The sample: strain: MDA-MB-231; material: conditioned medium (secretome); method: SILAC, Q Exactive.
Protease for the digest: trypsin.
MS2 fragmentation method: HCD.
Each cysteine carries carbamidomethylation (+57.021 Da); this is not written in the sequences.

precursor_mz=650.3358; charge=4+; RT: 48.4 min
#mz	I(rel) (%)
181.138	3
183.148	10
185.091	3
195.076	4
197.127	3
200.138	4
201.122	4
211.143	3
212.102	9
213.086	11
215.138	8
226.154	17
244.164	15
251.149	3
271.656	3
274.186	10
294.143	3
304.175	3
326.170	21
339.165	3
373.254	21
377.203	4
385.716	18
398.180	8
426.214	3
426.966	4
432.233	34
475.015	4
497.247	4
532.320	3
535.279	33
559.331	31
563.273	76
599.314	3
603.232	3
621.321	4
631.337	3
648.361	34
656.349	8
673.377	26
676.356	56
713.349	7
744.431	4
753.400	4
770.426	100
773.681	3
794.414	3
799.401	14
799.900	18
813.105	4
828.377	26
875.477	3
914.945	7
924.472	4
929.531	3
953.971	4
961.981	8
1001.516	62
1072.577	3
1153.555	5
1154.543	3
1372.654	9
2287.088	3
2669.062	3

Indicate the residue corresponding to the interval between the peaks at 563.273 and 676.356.
The gap amounts to 113.083; the matching residue is leucine or isoleucine (L/I) at residue mass 113.084.

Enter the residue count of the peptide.
Peptide length = 22 residues.

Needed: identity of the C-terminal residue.
R = arginine.

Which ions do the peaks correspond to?
183.148 is int(IP-28), 185.091 is int(DP-28), 211.143 is int(IP), 212.102 is int(PN), 213.086 is int(DP), 226.154 is int(PK), 271.656 is y4-17^2, 274.186 is y2, 304.175 is b2, 326.170 is int(PLD), 373.254 is y3, 377.203 is y6-17^2, 385.716 is y6^2, 398.180 is int(PNW), 432.233 is b3, 497.247 is int(PNWV), 535.279 is a4, 559.331 is y4, 563.273 is b4, 599.314 is int(PKGTSQ), 648.361 is a5, 656.349 is y5-17, 673.377 is y5, 676.356 is b5, 753.400 is y6-17, 770.426 is y6, 799.401 is y14^2, 799.900 is y14^2 iso1, 914.945 is b16^2, 961.981 is y17^2, 1001.516 is b8, 1372.654 is y12

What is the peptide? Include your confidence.
1. RFQMIPLDPKGTSQNDPNWVVR: 99%